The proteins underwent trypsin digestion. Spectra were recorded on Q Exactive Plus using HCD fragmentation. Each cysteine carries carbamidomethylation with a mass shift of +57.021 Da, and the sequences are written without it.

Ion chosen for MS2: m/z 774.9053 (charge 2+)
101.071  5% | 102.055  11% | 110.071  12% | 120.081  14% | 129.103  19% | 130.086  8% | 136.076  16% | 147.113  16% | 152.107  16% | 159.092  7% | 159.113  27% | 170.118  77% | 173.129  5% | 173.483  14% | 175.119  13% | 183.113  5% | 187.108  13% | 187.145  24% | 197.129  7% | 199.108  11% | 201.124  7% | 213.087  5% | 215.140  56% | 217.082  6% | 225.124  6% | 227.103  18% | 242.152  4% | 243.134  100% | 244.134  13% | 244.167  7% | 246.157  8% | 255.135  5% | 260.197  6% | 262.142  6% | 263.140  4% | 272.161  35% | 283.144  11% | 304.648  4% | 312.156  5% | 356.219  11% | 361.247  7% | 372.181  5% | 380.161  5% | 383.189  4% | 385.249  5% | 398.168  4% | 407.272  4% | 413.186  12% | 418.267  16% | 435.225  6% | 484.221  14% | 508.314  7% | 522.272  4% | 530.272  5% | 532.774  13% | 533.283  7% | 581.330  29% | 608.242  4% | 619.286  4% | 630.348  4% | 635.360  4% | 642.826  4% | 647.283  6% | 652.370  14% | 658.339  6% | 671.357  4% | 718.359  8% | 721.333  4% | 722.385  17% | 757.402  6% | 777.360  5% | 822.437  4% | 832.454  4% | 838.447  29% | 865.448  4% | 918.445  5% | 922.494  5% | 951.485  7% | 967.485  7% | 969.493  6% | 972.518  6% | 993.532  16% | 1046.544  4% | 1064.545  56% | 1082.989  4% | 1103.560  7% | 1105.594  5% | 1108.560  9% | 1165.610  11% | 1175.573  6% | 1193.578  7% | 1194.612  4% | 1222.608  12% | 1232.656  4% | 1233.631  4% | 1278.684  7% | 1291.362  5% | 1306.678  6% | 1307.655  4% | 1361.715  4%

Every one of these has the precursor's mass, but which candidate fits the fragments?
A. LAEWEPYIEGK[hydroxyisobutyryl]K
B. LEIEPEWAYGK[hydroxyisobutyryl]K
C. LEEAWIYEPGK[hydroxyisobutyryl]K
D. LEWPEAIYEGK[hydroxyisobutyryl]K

LEIEPEWAYGK[hydroxyisobutyryl]K, option B.

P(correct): 0.90
Peak assignments: 147.113 y1, 361.247 y2, 418.267 y3, 581.330 y4, 652.370 y5, 838.447 y6, 967.485 y7, 1064.545 y8, 532.774 y8 2+, 1193.578 y9, 1306.678 y10, 718.359 y11 2+, 243.134 b2, 356.219 b3, 129.103 y1-H2O, 130.086 y1-NH3, 1175.573 y9-H2O, 225.124 b2-H2O, 215.140 a2, 435.225 internal YGK[hydroxyisobutyryl], 484.221 internal PEWA, 647.283 internal PEWAY, 102.055 imm(E), 136.076 imm(Y), 159.092 imm(W)